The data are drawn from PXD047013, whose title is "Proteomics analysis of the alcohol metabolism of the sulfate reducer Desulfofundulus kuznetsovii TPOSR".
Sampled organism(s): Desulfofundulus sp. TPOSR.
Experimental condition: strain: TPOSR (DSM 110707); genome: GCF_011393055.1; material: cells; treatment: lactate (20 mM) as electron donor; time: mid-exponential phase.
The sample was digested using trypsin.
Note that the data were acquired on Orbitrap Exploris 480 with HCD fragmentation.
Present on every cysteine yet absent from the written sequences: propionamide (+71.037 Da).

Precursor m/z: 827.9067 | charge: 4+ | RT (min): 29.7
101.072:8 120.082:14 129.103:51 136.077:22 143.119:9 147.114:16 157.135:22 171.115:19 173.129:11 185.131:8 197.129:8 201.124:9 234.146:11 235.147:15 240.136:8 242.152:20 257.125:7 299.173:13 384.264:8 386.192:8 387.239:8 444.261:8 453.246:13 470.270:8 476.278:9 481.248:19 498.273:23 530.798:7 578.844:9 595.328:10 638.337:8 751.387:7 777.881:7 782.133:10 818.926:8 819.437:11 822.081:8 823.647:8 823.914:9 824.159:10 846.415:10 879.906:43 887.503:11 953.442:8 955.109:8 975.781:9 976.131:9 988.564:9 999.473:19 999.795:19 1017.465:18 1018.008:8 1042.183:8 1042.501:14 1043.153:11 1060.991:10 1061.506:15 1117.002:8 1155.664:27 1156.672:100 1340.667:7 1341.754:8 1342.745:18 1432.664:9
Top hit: ALKAYREEVQSGAFPGPEHGFDMSEEVLSK
Probability correct: 0.90
Monoisotopic mass: 3307.5819 Da
Mass error: +4.8 ppm
Share of listed intensity explained: 35%
Cleavages seen: 12 of 29
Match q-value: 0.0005
From protein: 3-methyl-2-oxobutanoate hydroxymethyltransferase (panB, A0A1M6DZG1)
Position in protein: 247-276
Precursor neutral mass: 3307.598 Da
Interpreted peaks:
- y1+, 147.11
- y2+, 234.15
- y16++, 879.91
- y17++, 953.44
- y19++, 1017.47
- y20++, 1060.99
- y26+++, 975.78
- y27+++, 999.47
- b2+, 185.13
- b4+, 384.26
- b6+++, 235.15
- b9++, 530.80
- b11++, 638.34
- b26+++, 955.11
- y1-H2O+, 129.10
- a2+, 157.14
- p-NH3++++, 823.65
- immonium Q, 101.07
- immonium F, 120.08
- immonium Y, 136.08